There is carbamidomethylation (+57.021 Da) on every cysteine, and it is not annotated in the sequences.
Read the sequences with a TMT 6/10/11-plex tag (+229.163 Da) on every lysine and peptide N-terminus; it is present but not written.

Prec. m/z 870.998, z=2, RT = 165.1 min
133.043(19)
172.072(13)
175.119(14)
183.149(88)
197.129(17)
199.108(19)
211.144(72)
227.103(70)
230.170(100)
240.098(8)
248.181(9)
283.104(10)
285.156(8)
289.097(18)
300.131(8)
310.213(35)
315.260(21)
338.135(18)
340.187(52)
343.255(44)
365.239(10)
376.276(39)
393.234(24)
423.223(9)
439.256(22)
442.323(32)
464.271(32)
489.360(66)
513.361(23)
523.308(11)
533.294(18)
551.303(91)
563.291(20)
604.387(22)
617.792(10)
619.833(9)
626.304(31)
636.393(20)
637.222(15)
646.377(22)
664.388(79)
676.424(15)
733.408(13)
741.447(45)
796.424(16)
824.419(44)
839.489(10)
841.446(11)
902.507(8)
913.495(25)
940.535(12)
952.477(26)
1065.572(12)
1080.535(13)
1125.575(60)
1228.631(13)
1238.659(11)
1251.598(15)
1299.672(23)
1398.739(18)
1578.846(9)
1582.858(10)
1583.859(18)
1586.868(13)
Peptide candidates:
  LVAYYTLIGASGQR (confidence 99%)
Elemental formula: C77[13C]4H130N19[15N]O22 | Theoretical neutral mass: 1739.9773 Da | Explained intensity: 22% | Source protein: Complement C3 (C3, P01024) | Measured neutral mass: 1739.981 Da | Order not fixed by the main ion series: L7-Q13
Peaks accounted for: intact tag (230.17), b1 (343.26), b2 (442.32), y12 (1299.67), b3 (513.36), a1 (315.26), y13 (1398.74), y10²⁺ (533.29), b4 (676.42), y1 (175.12), y11 (1228.63), b6 (940.54), y10 (1065.57), b5 (839.49), y9 (902.51)

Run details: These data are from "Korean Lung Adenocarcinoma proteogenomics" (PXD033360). This one is from Homo sapiens. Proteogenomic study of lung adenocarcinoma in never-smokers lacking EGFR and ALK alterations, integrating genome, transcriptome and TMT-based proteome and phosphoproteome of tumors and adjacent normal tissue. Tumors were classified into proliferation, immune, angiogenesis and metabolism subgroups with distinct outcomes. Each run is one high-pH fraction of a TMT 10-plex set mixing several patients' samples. Cryo-pulverized tissue lysed in 8 M urea, reduced, alkylated, LysC/trypsin digested, TMT 10-plex labelled, high-pH reversed-phase fractionated (24 fractions), nanoLC C18 50 cm, 180 min gradient, Q Exactive DDA HCD. The peptides come from proteins digested with trypsin. Instrument and fragmentation method: Q Exactive, HCD.